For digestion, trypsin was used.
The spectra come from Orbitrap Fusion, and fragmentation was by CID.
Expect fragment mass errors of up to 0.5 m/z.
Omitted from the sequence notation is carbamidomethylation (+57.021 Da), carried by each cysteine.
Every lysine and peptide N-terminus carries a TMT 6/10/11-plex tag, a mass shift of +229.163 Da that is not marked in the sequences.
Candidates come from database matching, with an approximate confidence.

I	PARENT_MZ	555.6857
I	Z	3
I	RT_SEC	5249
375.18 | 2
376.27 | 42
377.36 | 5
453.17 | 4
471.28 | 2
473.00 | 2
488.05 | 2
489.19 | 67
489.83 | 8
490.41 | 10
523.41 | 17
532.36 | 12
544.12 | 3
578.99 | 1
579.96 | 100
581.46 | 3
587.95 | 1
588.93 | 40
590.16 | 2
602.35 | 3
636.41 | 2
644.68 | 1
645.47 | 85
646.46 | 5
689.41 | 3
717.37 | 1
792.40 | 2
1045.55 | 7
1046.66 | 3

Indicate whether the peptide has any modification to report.
None.

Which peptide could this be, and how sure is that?
FGASSLLASLLK
How sure: 99%

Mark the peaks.
376.27 y1, 453.17 b7 2+, 489.19 y2, 523.41 b9-H2O 2+, 532.36 b9 2+, 579.96 b10-H2O 2+, 588.93 b10 2+, 602.35 y3, 689.41 y4, 792.40 b6, 1045.55 b9-H2O, 1046.66 b9-H2O isotope